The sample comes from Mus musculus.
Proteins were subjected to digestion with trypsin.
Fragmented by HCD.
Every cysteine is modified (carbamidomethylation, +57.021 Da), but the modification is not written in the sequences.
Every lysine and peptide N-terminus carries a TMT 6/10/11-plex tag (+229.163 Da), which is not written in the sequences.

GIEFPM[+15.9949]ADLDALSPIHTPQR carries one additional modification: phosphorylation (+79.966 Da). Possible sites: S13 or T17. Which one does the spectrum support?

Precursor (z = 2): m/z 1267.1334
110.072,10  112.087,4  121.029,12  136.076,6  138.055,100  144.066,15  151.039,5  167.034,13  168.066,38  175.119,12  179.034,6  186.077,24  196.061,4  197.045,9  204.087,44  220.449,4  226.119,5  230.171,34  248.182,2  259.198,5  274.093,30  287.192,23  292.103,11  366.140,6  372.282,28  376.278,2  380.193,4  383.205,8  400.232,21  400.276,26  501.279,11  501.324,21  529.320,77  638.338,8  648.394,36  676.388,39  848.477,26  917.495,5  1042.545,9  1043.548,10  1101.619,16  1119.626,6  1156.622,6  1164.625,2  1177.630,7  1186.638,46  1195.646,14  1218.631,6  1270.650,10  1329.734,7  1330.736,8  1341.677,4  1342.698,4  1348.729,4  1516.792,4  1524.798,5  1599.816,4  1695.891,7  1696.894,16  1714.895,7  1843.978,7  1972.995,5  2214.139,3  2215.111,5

The modification resides on S13; written in full, GIEFPM[+15.9949]ADLDALS[+79.9663]PIHTPQR. For y(4) at 501.279, y(5) at 638.338 and y(7) at 848.477, S13 gives a match and placement on T17 gives none.

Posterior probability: 99%
Peak annotations: imm H at 110.072, imm R-NH3 at 112.087, y(1) at 175.119, cleaved tag at 230.171, a(1) at 259.198, b(1) at 287.192, a(2) at 372.282, y(3)-NH3 at 383.205, y(3) at 400.232, b(2) at 400.276, y(4) at 501.279, a(3) at 501.324, b(3) at 529.320, y(5) at 638.338, a(4) at 648.394, b(4) at 676.388, y(7) at 848.477, y(8)-H3PO4 at 917.495, b(8)-CH4SO at 1042.545, b(8)-CH4SO 13C at 1043.548, y(10)-H3PO4 at 1101.619, b(10)-CH4SO at 1270.650, y(12)-H3PO4 at 1329.734, y(12)-H3PO4 13C at 1330.736